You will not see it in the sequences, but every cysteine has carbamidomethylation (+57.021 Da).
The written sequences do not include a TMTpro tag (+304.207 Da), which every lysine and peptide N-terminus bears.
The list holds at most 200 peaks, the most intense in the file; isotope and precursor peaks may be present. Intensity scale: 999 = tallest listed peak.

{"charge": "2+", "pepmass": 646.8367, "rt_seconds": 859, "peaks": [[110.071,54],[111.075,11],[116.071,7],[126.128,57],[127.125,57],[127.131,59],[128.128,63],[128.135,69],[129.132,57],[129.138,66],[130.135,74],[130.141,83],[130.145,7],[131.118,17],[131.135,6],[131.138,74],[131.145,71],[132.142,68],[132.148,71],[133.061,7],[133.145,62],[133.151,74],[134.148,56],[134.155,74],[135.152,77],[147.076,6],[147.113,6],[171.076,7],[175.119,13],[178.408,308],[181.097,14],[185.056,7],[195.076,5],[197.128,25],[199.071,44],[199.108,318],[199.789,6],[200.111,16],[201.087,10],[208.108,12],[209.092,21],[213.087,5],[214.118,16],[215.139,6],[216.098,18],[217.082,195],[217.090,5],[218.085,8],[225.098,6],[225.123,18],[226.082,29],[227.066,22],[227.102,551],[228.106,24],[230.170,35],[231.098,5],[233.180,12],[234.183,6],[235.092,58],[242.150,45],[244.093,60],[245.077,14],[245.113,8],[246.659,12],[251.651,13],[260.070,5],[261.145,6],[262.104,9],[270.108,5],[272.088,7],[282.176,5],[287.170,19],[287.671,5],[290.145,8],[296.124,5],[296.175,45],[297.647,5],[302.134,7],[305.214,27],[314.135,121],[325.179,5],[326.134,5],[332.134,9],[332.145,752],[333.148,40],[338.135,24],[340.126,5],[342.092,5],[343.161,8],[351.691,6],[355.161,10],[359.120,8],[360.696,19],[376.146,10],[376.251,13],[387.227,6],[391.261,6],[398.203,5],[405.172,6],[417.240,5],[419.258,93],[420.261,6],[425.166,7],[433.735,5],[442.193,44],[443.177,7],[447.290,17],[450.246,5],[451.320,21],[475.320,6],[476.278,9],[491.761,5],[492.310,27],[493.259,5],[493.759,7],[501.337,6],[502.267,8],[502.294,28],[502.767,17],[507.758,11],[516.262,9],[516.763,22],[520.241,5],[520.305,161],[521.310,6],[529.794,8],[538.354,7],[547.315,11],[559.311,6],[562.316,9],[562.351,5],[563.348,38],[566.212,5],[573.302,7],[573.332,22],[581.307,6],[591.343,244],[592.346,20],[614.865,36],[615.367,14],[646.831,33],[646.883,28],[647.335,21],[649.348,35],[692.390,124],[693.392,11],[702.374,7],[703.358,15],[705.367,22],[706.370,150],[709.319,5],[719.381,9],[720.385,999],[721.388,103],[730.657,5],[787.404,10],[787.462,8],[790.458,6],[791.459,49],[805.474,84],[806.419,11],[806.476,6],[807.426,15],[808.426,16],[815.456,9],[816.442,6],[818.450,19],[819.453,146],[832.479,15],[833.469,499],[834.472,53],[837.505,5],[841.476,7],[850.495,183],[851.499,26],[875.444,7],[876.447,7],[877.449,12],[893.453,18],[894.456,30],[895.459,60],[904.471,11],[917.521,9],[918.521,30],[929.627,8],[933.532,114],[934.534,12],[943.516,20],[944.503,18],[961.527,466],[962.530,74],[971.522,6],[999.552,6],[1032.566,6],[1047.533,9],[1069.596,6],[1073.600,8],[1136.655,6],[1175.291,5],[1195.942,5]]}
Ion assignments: 235.092 = y2, 332.145 = y3, 419.258 = b1, 520.305 = b2, 591.343 = b3, 720.385 = b4, 833.469 = b5, 961.527 = b6, 217.082 = y2-H2O, 314.135 = y3-H2O, 442.193 = y4-H2O, 443.177 = y4-NH3, 502.294 = b2-H2O, 573.332 = b3-H2O, 702.374 = b4-H2O, 703.358 = b4-NH3, 815.456 = b5-H2O, 816.442 = b5-NH3, 943.516 = b6-H2O, 944.503 = b6-NH3, 391.261 = a1, 492.310 = a2, 563.348 = a3, 692.390 = a4, 805.474 = a5, 933.532 = a6, 199.108 = int PE-CO, 201.087 = int AE, 209.092 = int PE-H2O, 227.102 = int PE, 242.150 = int LQ, 302.134 = int TAE, 355.161 = int QPE, 305.214 = cleaved tag, 126.128 = reporter ion, 127.125 = reporter ion, 127.131 = reporter ion, 128.128 = reporter ion, 128.135 = reporter ion, 129.132 = reporter ion, 129.138 = reporter ion, 130.135 = reporter ion, 130.141 = reporter ion, 130.145 = reporter ion, 131.135 = reporter ion, 131.138 = reporter ion, 131.145 = reporter ion, 132.142 = reporter ion, 132.148 = reporter ion, 133.145 = reporter ion, 133.151 = reporter ion, 134.148 = reporter ion, 134.155 = reporter ion, 135.152 = reporter ion, 200.111 = int PE-CO isotope, 218.085 = y2-H2O isotope, 228.106 = int PE isotope, 333.148 = y3 isotope, 420.261 = b1 isotope, 521.310 = b2 isotope, 592.346 = b3 isotope, 693.392 = a4 isotope, 721.388 = b4 isotope, 806.476 = a5 isotope, 834.472 = b5 isotope, 934.534 = a6 isotope, 962.530 = b6 isotope
Likeliest peptide: NTAELQPES [secure, 99%]
Chemical formula: C48[13C]7H90N12[15N]2O21 | Calculated monoisotopic mass: 1291.6581 Da | Mass error: +0.6 ppm | Share of listed intensity explained: 73% | From protein: Protein phosphatase 1G (PPM1G, O15355) | Protein positions: 509-517

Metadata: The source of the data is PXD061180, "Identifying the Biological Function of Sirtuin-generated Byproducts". Taxonomy: Homo sapiens. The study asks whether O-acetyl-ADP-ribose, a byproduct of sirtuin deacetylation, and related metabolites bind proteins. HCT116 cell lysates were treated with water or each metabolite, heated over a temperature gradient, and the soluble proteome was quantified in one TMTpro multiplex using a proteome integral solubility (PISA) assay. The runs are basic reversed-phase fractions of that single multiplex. The protein sample was treated with trypsin for digestion. Fragmentation by HCD; spectra measured on Orbitrap Fusion Lumos.